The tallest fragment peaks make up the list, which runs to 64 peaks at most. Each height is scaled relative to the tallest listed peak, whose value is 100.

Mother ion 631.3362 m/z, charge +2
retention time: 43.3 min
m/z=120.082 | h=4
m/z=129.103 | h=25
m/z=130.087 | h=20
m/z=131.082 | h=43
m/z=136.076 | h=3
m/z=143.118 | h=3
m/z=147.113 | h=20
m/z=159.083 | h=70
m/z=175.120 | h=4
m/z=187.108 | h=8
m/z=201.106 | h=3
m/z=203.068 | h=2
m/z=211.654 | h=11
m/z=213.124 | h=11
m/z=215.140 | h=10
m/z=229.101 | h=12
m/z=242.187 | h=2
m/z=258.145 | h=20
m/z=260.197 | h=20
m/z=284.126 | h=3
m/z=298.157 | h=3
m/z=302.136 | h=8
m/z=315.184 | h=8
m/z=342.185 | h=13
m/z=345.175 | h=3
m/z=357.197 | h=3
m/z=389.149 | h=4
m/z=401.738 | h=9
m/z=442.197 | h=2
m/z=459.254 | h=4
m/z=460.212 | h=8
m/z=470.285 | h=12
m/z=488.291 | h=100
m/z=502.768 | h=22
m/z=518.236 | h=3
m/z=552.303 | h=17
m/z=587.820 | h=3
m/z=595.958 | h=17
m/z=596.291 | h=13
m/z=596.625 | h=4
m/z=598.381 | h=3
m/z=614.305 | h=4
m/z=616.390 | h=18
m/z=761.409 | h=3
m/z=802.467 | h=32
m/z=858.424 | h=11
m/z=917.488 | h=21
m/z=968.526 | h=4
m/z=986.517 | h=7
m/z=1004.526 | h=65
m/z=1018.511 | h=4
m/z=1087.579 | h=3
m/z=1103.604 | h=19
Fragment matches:
- 147.11: y1 +K
- 260.20: y2 +L
- 488.29: y4 +PM
- 616.39: y5 +K
- 802.47: y6 +W
- 401.74: y6^2+
- 917.49: y7 +D
- 459.25: y7^2+
- 1004.53: y8 +S
- 502.77: y8^2+
- 1103.60: y9 +V
- 552.30: y9^2+
- 587.82: y10^2+ +A
- 258.15: b3 +SAV
- 345.18: b4 +S
- 460.21: b5 +D
- 129.10: y1-H2O
- 130.09: y1-NH3
- 242.19: y2-H2O
- 470.29: y4-H2O
- 986.52: y8-H2O
- 442.20: b5-H2O
- 131.08: a2
- 187.11: int. VS
- 201.11: int. PM-CO
- 203.07: int. SD
- 229.10: int. PM
- 284.13: int. VSD-H2O
- 302.14: int. VSD
- 315.18: int. WK
- 342.19: int. PML
- 357.20: int. KPM
- 389.15: int. SDW
Rank 1: SAVSDWKPMLK
How sure: 99%
Next best: -
Modified residues: none | Chemical formula: C57H92N14O16S | Calculated monoisotopic mass: 1260.6536 Da | Precursor error: +3.3 ppm | Neutral mass: 1260.658 Da

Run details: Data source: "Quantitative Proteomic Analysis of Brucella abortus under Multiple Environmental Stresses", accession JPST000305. The sample derives from Brucella abortus. Sample details: strain: 104-M; material: cells. Protein digestion was performed with trypsin. What were the spectra measured on? Q Exactive.